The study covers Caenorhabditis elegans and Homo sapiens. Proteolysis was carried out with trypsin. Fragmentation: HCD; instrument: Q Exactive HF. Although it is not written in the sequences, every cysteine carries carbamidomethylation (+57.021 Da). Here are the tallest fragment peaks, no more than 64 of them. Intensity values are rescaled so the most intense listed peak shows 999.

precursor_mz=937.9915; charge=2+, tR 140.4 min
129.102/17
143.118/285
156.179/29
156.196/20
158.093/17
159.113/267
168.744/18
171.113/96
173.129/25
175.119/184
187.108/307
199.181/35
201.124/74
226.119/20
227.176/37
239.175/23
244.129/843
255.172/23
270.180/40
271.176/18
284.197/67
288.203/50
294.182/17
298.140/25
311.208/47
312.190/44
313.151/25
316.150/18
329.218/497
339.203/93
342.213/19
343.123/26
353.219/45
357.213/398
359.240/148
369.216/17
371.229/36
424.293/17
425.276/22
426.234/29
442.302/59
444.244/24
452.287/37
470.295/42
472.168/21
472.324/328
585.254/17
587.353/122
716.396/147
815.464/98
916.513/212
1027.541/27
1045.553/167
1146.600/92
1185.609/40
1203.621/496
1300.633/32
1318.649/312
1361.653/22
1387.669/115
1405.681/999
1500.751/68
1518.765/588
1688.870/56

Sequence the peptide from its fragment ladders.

Precursor neutral mass is 1873.968 Da (m/z 937.9915, charge state 2+).

y series from the C-terminal end, starting value H2O + H+ (19.018):
y1 175.119: +156.101 = R
y2 288.203: +113.084 = L/I
y3 359.240: +71.037 = A
y4 472.324: +113.084 = L/I
y5 587.353: +115.029 = D
y6 716.396: +129.043 = E
y7 815.464: +99.068 = V
y8 916.513: +101.049 = T
y9 1045.553: +129.040 = E
y10 1146.600: +101.047 = T
y11 1203.621: +57.021 = G
y12 1318.649: +115.028 = D
y13 1405.681: +87.032 = S
y14 1518.765: +113.084 = L/I
y16 1688.870: +170.105 = a gap that could be A + V, or G + L/I
MH+ - last y ion: 186.11 = a gap that could be S + V

Take a proton (1.007) as the start and read the b series from the N-terminus:
b2 187.108: +186.101 = a gap that could be S + V
b3 244.129: +57.021 = G
b4 357.213: +113.084 = L/I
b5 470.295: +113.082 = L/I

Sequence with mass gaps: [gap 186.101]GLLSDGTETVEDLALR. Any L could be I.

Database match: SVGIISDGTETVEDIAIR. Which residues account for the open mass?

The gap of 186.101 is SV, calculated 186.100.
Whole peptide: calculated 1873.963 Da, measured 1873.968.

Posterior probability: 0.99
Matched peaks: 175.119 y1, 288.203 y2, 359.240 y3, 472.324 y4, 587.353 y5, 716.396 y6, 815.464 y7, 916.513 y8, 1045.553 y9, 1146.600 y10, 1203.621 y11, 1318.649 y12, 1405.681 y13, 1518.765 y14, 1688.870 y16, 187.108 b2, 244.129 b3, 357.213 b4, 470.295 b5, 158.093 y1-NH3, 271.176 y2-NH3, 342.213 y3-NH3, 1027.541 y9-H2O, 1185.609 y11-H2O, 1300.633 y12-H2O, 1387.669 y13-H2O, 1500.751 y14-H2O, 226.119 b3-H2O, 339.203 b4-H2O, 452.287 b5-H2O, 159.113 a2, 329.218 a4, 442.302 a5, 143.118 int. GI-CO, 171.113 int. GI, 173.129 int. IS-CO, 199.181 int. II-CO, 201.124 int. IS, 227.176 int. II, 270.180 int. VGI, 284.197 int. GII, 298.140 int. ISD-H2O, 316.150 int. ISD, 371.229 int. GIIS